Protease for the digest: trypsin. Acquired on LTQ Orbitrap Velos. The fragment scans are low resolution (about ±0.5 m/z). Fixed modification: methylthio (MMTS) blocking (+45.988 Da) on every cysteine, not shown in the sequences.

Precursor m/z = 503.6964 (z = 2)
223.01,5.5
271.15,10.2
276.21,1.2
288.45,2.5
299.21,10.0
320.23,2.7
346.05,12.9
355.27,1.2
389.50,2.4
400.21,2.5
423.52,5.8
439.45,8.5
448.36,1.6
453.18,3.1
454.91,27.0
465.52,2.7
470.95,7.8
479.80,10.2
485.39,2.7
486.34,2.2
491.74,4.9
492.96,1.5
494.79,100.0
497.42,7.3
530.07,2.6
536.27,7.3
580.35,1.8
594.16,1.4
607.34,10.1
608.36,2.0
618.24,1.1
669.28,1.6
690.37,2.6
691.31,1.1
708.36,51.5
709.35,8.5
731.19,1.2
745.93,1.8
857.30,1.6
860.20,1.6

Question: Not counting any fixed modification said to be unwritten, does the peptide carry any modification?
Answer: No, none to report.

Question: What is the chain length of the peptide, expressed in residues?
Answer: 8 residues.

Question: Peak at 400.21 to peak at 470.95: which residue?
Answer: Delta = 70.74; match: alanine (A) (residue mass 71.04).

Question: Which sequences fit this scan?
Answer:
#1 CCTAFLEK: 99%

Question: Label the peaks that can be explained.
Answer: 494.79 [p-H2O 2+], 708.36 [y6], 271.15 [a2], 607.34 [y5], 299.21 [b2], 709.35 [y6 isotope], 470.95 [b4], 536.27 [y4], 453.18 [b4-H2O], 690.37 [y6-H2O], 400.21 [b3], 608.36 [y5 isotope]